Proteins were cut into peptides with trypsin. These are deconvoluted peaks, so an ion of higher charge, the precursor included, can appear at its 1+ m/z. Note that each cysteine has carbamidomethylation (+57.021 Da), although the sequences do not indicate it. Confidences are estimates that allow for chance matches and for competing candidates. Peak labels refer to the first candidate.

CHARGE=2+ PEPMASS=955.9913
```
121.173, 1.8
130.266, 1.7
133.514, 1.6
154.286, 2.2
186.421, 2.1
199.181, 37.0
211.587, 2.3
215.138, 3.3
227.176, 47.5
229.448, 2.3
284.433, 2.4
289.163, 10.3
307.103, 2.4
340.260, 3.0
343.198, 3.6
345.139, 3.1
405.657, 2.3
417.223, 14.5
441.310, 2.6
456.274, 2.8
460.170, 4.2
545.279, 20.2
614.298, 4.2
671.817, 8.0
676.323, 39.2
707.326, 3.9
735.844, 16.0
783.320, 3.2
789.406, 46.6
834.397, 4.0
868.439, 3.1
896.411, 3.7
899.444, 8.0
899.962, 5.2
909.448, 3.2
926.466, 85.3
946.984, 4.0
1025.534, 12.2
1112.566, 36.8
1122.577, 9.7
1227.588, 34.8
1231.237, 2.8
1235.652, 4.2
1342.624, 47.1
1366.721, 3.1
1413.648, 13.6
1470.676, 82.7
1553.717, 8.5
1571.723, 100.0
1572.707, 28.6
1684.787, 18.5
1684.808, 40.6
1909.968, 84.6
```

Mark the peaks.
289.163 -> y3, 417.223 -> y4, 545.279 -> y5, 676.323 -> y6, 789.406 -> y7, 926.466 -> y8, 1025.534 -> y9, 1112.566 -> y10, 1227.588 -> y11, 614.298 -> y11++, 1342.624 -> y12, 671.817 -> y12++, 1413.648 -> y13, 707.326 -> y13++, 1470.676 -> y14, 735.844 -> y14++, 1571.723 -> y15, 1684.808 -> y16, 899.444 -> y17++, 227.176 -> b2, 340.260 -> b3, 441.310 -> b4, 1122.577 -> b11, 1235.652 -> b12, 1366.721 -> b13, 909.448 -> y8-NH3, 1553.717 -> y15-H2O, 834.397 -> y16-NH3++, 868.439 -> b9-H2O, 199.181 -> a2, 946.984 -> parent-H2O++, 215.138 -> int. LT, 343.198 -> int. LTGA, 345.139 -> int. TGAD

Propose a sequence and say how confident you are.
LLLTGADDSVHLMQQGGR 99%

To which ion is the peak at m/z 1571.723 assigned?
The peak at m/z 1571.723 comes from y15, that is, the last 15 residues (TGADDSVHLMQQGGR), charge 1+.